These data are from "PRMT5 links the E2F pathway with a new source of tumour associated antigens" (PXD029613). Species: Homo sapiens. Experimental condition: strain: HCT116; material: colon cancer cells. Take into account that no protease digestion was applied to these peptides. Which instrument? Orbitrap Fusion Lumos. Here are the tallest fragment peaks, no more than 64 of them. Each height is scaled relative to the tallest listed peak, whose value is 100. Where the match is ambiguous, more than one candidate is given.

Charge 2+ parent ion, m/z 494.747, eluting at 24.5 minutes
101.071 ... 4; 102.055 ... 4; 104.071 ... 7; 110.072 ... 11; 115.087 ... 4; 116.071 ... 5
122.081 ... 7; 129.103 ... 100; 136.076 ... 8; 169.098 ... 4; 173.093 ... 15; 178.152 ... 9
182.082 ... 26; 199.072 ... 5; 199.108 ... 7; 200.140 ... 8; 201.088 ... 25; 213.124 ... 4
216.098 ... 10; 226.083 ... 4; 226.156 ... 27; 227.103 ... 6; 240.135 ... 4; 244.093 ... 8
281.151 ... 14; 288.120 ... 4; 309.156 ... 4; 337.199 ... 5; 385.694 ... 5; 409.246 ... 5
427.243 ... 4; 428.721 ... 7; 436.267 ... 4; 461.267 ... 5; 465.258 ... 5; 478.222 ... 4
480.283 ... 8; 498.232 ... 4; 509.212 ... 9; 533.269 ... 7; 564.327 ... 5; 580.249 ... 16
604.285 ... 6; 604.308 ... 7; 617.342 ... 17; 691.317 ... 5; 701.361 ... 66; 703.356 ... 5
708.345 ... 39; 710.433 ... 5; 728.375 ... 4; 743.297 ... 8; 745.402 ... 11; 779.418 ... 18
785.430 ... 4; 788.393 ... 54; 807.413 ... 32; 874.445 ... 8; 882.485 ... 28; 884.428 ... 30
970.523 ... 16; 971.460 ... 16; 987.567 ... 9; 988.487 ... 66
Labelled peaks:
| m/z | ion |
|---|---|
| 182.082 | y1 |
| 281.151 | y2 |
| 409.246 | y3 |
| 480.283 | y4 |
| 617.342 | y5 |
| 745.402 | y6 |
| 874.445 | y7 |
| 244.093 | b2 |
| 509.212 | b4 |
| 580.249 | b5 |
| 708.345 | b6 |
| 807.413 | b7 |
| 728.375 | y6-NH3 |
| 428.721 | y7-H2O(2+) |
| 226.083 | b2-H2O |
| 691.317 | b6-NH3 |
| 216.098 | a2 |
| 779.418 | a7 |
| 988.487 | parent |
| 337.199 | int(HAK) |
| 436.267 | int(HAKV) |
| 465.258 | int(QHAK) |
| 101.071 | imm. Q |
| 102.055 | imm. E |
| 110.072 | imm. H |
| 136.076 | imm. Y |
Possible sequences: {"NEQHAKVY": 0.99}
PTMs: none
Molecular formula: C43H65N13O14
Bonds covered: 7 of 7
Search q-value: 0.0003
Observed mass: 987.479 Da